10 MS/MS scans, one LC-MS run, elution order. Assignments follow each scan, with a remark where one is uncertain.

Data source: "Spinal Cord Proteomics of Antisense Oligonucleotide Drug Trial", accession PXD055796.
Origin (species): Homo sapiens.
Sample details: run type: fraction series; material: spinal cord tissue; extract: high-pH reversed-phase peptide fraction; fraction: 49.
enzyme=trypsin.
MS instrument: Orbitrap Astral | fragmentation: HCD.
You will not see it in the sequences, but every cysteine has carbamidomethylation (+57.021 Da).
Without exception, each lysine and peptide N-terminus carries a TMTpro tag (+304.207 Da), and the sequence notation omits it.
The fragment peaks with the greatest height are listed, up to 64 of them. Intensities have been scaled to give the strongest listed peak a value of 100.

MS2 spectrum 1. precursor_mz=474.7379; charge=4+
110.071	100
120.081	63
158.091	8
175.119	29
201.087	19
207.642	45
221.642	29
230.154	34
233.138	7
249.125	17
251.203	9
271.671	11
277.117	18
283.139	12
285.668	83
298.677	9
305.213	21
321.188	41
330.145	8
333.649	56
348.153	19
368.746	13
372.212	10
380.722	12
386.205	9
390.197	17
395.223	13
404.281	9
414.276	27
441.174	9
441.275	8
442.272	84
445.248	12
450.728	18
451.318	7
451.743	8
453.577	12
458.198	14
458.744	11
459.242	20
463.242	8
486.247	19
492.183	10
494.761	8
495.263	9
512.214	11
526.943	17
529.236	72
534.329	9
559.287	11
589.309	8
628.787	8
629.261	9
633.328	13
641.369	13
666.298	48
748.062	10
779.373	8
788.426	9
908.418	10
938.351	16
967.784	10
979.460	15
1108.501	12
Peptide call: HQAFEAELHAN[Ammonia-loss]ADR
Conf.: moderate
Labelled peaks:
175.119: y1
458.198: y4
529.236: y5
666.298: y6
333.649: y6++
779.373: y7
390.197: y7++
908.418: y8
979.460: y9
1108.501: y10
442.272: b1
221.642: b1++
285.668: b2++
641.369: b3
321.188: b3++
788.426: b4
459.242: b5++
494.761: b6++
559.287: b7++
158.091: y1-NH3
441.174: y4-NH3
512.214: y5-NH3
386.205: b4-NH3++
450.728: b5-NH3++
486.247: b6-NH3++
414.276: a1
201.087: internal EA
249.125: internal FE-CO
277.117: internal FE
330.145: internal AFE-H2O
348.153: internal AFE
110.071: immonium H
120.081: immonium F
305.213: tag ion
495.263: b6++ isotope

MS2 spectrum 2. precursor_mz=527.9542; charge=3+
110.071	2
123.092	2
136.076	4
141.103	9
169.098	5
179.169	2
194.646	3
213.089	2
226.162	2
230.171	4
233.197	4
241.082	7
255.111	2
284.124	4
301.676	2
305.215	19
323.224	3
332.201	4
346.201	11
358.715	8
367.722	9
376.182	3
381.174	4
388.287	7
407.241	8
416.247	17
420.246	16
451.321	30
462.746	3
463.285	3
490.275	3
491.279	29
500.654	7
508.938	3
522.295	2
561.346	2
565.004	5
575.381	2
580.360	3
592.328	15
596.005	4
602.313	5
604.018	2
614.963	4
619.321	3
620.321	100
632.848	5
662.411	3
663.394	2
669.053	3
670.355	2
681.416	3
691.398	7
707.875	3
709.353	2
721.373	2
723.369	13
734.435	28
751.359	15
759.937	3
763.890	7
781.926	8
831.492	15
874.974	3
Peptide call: DAEMPAT[Dehydrated]EK
Conf.: strong
PTMs: dehydration on T7
From protein: Filamin-A (FLNA, P21333)
Position in protein: 25-33
Labelled peaks:
451.321: y1
226.162: y1++
580.360: y2
663.394: y3
332.201: y3++
734.435: y4
367.722: y4++
831.492: y5
416.247: y5++
420.246: b1
491.279: b2
620.321: b3
751.359: b4
358.715: y4-H2O++
407.241: y5-H2O++
602.313: b3-H2O
463.285: a2
592.328: a3
723.369: a4
141.103: internal PA-CO
169.098: internal PA
284.124: internal AT[Dehydrated]E
381.174: internal PAT[Dehydrated]E
305.215: tag ion

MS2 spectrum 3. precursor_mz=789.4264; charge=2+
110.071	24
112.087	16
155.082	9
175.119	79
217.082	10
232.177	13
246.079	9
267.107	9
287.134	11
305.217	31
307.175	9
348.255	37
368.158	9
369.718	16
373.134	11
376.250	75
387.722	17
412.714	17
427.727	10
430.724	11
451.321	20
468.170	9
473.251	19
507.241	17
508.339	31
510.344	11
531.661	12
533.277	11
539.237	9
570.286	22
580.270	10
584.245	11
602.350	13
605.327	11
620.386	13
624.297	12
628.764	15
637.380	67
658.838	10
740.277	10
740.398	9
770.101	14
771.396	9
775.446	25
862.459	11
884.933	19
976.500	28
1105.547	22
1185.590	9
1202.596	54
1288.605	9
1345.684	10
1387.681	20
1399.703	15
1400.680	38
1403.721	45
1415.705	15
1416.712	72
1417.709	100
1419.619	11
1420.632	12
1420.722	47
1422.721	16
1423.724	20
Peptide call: APENSGISTLER
Conf.: very strong
PTMs: only the fixed ones
From protein: FERM, ARHGEF and pleckstrin domain-containing protein 1 (FARP1, Q9Y4F1)
Position in protein: 16-27
Termini: one end was not made by the enzyme
Labelled peaks:
175.119: y1
605.327: y5
862.459: y8
976.500: y9
1105.547: y10
1202.596: y11
376.250: b1
602.350: b3
1403.721: b11
287.134: y2-NH3
1185.590: y11-NH3
348.255: a1
112.087: immonium R-NH3

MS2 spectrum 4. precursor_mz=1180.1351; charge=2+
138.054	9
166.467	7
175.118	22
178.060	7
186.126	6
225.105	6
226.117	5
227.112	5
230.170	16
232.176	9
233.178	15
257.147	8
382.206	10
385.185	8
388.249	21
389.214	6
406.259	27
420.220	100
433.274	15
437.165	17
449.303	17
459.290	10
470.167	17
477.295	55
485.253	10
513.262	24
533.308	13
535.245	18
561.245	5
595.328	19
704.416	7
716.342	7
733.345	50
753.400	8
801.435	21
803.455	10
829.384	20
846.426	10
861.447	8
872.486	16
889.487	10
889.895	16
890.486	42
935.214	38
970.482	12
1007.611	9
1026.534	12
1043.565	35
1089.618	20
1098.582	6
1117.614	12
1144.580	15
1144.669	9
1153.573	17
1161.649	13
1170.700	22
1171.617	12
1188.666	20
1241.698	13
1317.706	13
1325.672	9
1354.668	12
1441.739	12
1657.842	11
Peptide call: TAPAGTSVQAQPVLPTDSASR selected as M+1
Conf.: very strong
PTMs: only the fixed ones
From protein: Brevican core protein (BCAN, Q96GW7)
Position in protein: 618-638
Labelled peaks:
175.118: y1
420.220: y4
535.245: y5
733.345: y7
846.426: y8
406.259: b1
477.295: b2
803.455: b6
890.486: b7
1117.614: b9
513.262: y10-NH3++
1153.573: y11-NH3
459.290: b2-H2O
872.486: b7-H2O
1171.617: b10-NH3
449.303: a2
1089.618: a9
226.117: internal QP

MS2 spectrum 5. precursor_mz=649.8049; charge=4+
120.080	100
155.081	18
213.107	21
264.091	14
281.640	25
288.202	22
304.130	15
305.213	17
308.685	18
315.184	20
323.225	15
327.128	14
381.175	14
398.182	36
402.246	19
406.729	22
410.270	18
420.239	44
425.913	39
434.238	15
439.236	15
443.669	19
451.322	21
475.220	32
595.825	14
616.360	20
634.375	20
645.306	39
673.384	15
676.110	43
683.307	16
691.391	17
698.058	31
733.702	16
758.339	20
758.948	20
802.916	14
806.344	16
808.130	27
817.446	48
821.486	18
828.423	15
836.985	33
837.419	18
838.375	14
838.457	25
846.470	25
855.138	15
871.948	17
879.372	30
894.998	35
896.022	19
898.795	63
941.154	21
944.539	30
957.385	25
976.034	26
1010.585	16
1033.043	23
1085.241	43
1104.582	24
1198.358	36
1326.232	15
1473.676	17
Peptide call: DLTGFPGPLNDQDN[Deamidated]EDCINR selected as M+1
Conf.: very weak
Other candidates: DLTGFPGPLN[Deamidated]DQDNEDCINR selected as M+1, very weak; DLTGFPGPLNDQ[Deamidated]DNEDCINR selected as M+1, very weak
Labelled peaks for the leading candidate:
402.246: y3
281.640: y4++
806.344: y6
879.372: y15++
420.239: b1
634.375: b3
691.391: b4
838.457: b5
616.360: b3-H2O
673.384: b4-H2O
645.306: parent-NH3++++
120.080: immonium F
305.213: tag ion

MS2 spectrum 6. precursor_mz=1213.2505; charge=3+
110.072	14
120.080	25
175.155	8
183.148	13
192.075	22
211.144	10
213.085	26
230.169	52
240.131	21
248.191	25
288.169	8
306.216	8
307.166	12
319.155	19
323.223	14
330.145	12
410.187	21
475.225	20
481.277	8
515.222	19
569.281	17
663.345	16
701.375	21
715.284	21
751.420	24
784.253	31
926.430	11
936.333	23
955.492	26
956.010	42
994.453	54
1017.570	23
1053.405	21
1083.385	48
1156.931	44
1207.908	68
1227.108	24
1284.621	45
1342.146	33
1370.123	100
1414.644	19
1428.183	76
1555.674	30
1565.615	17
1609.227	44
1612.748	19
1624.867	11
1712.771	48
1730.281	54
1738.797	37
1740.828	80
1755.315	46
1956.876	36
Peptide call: no reliable match

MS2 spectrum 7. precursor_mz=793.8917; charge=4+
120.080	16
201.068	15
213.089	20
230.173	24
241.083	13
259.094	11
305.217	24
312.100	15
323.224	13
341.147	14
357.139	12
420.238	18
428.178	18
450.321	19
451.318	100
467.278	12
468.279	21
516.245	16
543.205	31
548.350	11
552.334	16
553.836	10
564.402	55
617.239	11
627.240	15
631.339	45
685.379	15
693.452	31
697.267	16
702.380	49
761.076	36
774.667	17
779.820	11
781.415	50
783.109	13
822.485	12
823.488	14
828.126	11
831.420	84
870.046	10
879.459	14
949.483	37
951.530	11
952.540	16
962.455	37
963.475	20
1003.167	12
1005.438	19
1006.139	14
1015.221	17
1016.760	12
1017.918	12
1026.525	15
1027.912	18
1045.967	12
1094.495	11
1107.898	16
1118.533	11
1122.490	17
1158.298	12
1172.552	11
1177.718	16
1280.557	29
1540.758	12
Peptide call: YYAEMCASPDQSDTALLEEELK selected as M+1
Conf.: very strong
PTMs: only the fixed ones
From protein: Glucose 1,6-bisphosphate synthase (PGM2L1, Q6PCE3)
Position in protein: 578-599
Labelled peaks:
451.318: y1
564.402: y2
693.452: y3
822.485: y4
951.530: y5
468.279: b1
631.339: b2
702.380: b3
831.420: b4
962.455: b5
1122.490: b6
1280.557: b8
1094.495: a6
341.147: internal PDQ
428.178: internal SPDQ
543.205: internal PDQSD
823.488: y4 isotope
952.540: y5 isotope

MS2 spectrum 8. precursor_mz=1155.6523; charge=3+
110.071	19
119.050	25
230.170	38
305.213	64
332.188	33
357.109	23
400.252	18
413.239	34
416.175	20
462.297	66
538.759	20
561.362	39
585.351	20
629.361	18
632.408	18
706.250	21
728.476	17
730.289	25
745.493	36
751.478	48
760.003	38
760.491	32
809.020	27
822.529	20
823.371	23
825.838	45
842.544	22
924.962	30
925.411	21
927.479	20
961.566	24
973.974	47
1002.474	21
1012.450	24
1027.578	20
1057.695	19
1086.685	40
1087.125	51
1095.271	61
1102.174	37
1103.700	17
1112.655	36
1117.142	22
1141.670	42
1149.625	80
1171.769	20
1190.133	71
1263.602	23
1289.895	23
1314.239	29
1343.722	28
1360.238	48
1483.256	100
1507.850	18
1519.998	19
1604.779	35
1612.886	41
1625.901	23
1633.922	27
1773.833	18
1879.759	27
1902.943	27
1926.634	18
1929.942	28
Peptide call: RVLALLDKPPFLTQ[Deamidated]LHSCFQTVDR selected as M+1
Conf.: weak
Other candidates: RVLALLDKPPFLTQLHSCFQTVDR selected as M+2, very weak
Deamidation and a 13C precursor both add about 1 Da.
Labelled peaks for the leading candidate:
925.411: y7
1012.450: y8
973.974: y16++
1190.133: y17++
1929.942: y16-NH3
1149.625: parent-NH3+++
110.071: immonium H
305.213: tag ion

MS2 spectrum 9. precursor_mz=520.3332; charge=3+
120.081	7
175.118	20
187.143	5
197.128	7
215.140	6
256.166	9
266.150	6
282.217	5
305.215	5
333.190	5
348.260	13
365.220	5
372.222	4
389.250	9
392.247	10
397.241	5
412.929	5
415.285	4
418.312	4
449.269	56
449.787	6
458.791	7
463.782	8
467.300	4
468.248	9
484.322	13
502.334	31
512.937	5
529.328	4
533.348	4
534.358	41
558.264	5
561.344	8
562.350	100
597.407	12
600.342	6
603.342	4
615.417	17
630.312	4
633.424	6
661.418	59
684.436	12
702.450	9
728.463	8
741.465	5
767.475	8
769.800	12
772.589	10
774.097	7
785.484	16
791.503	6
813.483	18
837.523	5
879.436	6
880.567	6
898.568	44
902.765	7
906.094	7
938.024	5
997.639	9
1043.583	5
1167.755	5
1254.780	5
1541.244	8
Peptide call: SGLVLT[Dehydrated]SILTLR
Conf.: moderate
Other candidates: SGLVLTS[Dehydrated]ILTLR, very weak
Same sequence; the site is what is uncertain.
From protein: Myelin-associated glycoprotein (MAG, P20916)
Position in protein: 466-477
Labelled peaks for the leading candidate:
175.118: y1
389.250: y3
502.334: y4
615.417: y5
702.450: y6
785.484: y7
898.568: y8
449.787: y8++
997.639: y9
1167.755: y11
392.247: b1
449.269: b2
562.350: b3
661.418: b4
372.222: y3-NH3
484.322: y4-H2O
597.407: y5-H2O
684.436: y6-H2O
767.475: y7-H2O
880.567: y8-H2O
534.358: a3
633.424: a4
187.143: internal LT-CO
197.128: internal LT[Dehydrated]
215.140: internal LT
397.241: internal LT[Dehydrated]SI
305.215: tag ion

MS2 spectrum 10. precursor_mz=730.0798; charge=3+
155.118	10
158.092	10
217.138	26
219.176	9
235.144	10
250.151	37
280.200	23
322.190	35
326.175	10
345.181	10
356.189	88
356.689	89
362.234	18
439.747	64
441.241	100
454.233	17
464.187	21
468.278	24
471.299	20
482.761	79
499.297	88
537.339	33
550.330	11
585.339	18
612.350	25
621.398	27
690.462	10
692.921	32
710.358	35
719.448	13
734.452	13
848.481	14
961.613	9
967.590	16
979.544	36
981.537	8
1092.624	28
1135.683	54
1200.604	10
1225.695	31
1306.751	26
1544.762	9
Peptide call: GHPDVATMLNILALVYR selected as M+1
Conf.: weak
Labelled peaks:
550.330: y4
734.452: y6
1306.751: y11
362.234: b1
499.297: b2
250.151: b2++
356.189: b4++
441.241: b6++
158.092: y1-NH3
482.761: b7-H2O++
471.299: a2
356.689: b4++ isotope